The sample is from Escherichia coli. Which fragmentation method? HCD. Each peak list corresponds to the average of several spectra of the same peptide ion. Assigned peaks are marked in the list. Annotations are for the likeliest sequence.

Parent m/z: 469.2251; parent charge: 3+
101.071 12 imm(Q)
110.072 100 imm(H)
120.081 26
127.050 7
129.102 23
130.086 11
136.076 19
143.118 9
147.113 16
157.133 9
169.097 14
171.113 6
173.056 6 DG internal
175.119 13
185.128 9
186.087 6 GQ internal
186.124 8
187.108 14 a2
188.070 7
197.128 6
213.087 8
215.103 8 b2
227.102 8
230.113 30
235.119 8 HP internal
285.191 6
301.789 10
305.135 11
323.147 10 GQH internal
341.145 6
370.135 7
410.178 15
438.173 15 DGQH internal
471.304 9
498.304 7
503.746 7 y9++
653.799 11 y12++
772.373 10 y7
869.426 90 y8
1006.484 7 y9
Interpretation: VDGQHPGERPGAW - 90%
Elemental formula: C61H88N20O19
Matched intensity: 50%
From protein: Transcriptional repressor PifC (pifC, P10030)
Taxon: Escherichia coli